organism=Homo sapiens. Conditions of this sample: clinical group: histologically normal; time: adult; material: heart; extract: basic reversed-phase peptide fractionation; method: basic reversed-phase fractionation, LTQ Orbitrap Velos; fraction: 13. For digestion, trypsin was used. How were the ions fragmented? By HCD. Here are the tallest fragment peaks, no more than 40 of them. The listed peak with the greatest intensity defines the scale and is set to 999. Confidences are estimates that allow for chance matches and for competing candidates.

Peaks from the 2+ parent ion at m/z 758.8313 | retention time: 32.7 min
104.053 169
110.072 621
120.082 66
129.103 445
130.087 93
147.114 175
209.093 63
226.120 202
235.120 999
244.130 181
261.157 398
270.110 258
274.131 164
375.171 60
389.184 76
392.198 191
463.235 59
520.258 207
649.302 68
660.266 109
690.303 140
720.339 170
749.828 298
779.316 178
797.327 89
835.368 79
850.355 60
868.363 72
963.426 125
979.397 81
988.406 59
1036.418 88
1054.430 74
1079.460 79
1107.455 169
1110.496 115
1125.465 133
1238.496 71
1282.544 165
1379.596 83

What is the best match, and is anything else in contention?
HPGDFGADAQ[+0.9840]GAMNK, probability 99%

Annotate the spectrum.
m/z 104.05: imm(M)
m/z 110.07: imm(H)
m/z 120.08: imm(F)
m/z 129.10: y1-H2O
m/z 130.09: y1-NH3
m/z 147.11: y1
m/z 235.12: b2
m/z 244.13: y2-NH3
m/z 261.16: y2
m/z 270.11: int(PGD)
m/z 274.13: b3-H2O
m/z 375.17: y3-NH3
m/z 392.20: y3
m/z 463.24: y4
m/z 520.26: y5
m/z 649.30: y6
m/z 690.30: y14++
m/z 720.34: y7
m/z 749.83: p-H2O++
m/z 779.32: b8-H2O
m/z 797.33: b8
m/z 835.37: y8
m/z 850.36: b9-H2O
m/z 868.36: b9
m/z 963.43: y10
m/z 979.40: b10-H2O
m/z 1036.42: b11-H2O
m/z 1054.43: b11
m/z 1107.46: b12-H2O
m/z 1110.50: y11
m/z 1125.47: b12
m/z 1238.50: b13-H2O
m/z 1282.54: y13
m/z 1379.60: y14

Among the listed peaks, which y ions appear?
y1, y2, y3, y4, y5, y6, y7, y8, y10, y11, y13 and y14.

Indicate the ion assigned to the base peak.
m/z 235.120 = b2; the first 2 residues (HP), charge 1+.

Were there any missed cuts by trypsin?
The peptide contains none.

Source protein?
Myoglobin (MB, P02144), residues 120 to 134.